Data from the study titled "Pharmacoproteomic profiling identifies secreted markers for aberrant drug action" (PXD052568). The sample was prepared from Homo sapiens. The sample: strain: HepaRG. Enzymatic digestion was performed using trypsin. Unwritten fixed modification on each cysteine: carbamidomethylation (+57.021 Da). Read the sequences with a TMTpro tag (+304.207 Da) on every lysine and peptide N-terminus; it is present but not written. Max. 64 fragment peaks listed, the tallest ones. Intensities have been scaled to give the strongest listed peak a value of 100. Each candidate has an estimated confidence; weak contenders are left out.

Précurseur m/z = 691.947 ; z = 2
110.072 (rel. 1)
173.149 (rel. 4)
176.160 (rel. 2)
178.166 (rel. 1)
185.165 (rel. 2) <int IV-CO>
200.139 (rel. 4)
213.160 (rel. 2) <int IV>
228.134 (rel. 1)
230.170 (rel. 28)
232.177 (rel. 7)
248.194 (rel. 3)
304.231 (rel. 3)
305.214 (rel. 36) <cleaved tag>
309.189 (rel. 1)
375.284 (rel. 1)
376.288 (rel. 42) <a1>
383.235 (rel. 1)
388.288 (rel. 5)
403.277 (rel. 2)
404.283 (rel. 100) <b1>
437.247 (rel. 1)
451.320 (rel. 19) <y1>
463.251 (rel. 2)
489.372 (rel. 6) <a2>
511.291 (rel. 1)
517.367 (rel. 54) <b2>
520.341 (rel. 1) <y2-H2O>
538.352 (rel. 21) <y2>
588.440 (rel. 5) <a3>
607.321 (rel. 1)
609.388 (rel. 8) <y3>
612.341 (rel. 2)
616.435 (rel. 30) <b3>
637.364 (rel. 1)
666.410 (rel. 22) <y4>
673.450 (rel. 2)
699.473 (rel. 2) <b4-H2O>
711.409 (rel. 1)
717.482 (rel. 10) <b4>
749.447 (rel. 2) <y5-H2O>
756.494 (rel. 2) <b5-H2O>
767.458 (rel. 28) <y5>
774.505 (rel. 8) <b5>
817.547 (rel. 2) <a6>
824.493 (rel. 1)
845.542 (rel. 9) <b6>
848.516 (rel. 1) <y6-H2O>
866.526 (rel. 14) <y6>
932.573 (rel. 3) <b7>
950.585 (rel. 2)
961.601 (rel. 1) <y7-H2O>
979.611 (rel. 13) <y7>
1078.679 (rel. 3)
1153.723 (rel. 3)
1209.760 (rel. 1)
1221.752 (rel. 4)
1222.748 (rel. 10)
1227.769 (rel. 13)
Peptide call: VIVTGASK - 99%
Matched intensity: 79%
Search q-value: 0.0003
Source protein: 11-beta-hydroxysteroid dehydrogenase 1 (HSD11B1, P28845)
Location: 37-44
Order not shown by the fragments: none